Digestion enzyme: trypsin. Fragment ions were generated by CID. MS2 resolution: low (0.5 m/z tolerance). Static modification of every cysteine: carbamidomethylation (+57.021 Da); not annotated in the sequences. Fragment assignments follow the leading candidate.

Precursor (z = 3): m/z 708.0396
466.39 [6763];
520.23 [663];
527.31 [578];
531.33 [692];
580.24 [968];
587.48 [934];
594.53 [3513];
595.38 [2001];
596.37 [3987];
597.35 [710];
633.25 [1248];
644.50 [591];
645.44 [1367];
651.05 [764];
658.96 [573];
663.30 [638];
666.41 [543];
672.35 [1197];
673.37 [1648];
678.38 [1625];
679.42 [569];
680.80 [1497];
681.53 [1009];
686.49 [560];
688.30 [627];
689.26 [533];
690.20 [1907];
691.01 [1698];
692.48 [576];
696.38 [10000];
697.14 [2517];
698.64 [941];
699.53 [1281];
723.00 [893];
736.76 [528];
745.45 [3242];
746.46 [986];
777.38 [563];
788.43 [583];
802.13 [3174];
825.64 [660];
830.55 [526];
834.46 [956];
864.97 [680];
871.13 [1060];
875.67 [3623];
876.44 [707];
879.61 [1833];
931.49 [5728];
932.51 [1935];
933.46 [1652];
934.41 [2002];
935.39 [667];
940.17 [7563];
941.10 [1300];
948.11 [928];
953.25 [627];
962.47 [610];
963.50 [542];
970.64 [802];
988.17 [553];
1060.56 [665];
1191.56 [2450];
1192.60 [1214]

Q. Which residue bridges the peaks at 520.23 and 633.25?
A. Gap 113.02: leucine or isoleucine (L/I), residue mass 113.08.

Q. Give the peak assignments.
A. y6 at 678.38, y7 at 777.38, y8 at 834.46, y9 at 931.49, y9 2+ at 466.39, y10 at 1060.56, y11 2+ at 594.53, y12 2+ at 645.44, y13 2+ at 680.80, y14 2+ at 745.45, y15 2+ at 802.13, y16 2+ at 875.67, y17 2+ at 940.17, b4 at 520.23, b5 at 633.25, b8 at 934.41, b10 at 1191.56, b10 2+ at 596.37, b12 2+ at 673.37, b13 2+ at 723.00, b10-H2O 2+ at 587.48, y6 isotope at 679.42, y9 isotope at 932.51, b8 isotope at 935.39, b10 isotope at 1192.60

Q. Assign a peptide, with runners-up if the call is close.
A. DQEFIEATKEPGVTFLVAK
Confidence: very high

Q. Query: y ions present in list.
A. y6, y7, y8, y9, y10, y11, y12, y13, y14, y15, y16 and y17.

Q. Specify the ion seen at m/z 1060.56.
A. Ion: y10. m/z: 1060.56. Corresponds to the last 10 residues (EPGVTFLVAK), charge 1+.

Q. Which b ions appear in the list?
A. b4, b5, b8, b10, b12 and b13.

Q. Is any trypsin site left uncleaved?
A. 1 found, after K9.